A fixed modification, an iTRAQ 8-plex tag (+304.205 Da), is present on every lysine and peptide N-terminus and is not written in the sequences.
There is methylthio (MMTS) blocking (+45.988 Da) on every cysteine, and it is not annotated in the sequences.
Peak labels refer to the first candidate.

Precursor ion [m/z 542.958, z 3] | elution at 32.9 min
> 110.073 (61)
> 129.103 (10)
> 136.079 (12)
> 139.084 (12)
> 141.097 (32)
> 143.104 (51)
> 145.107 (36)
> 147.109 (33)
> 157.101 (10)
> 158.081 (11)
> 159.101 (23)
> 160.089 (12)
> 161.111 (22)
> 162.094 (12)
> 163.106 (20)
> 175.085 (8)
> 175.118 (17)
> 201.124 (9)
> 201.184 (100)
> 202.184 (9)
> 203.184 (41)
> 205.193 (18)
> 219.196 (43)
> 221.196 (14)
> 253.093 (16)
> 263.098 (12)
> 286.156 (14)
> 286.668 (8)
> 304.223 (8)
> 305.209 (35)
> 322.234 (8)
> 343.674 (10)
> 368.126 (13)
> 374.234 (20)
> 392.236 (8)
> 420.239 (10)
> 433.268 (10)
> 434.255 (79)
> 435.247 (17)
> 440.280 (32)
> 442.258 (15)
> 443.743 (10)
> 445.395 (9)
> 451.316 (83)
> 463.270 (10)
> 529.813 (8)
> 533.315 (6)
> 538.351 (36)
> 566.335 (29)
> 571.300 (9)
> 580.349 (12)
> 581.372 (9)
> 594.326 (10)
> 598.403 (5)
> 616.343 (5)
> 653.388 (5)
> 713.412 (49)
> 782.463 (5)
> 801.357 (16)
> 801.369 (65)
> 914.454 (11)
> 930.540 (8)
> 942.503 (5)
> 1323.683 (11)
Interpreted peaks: y1 +K (451.316), y2 +D (566.335), y3 +F (713.412), b1 +E (434.255), b2++ +H (286.156), b3++ +D (343.674), b4 +D (801.369), b5 +I (914.454), imm H (110.073)
What it could be:
1) EHDDIFDK | high, 99%
PTMs: only the fixed ones | Molecular formula: C58[13C]14H111N17[15N]2O23 | Explained intensity: 30% | Bond coverage: 7 of 7 | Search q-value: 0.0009 | Source protein: Dynamin-like GTPase OPA1, mitochondrial (OPA1, O60313) | Residues: 692-699 | Taxon: Homo sapiens | Order not shown by the fragments: none

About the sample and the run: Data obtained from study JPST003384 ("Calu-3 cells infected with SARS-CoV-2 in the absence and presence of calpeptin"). Sample organism: Homo sapiens. Recorded for this sample: strain: Calu-3; material: cells. Proteolysis was carried out with trypsin. Mass spectrometer used: TripleTOF 5600.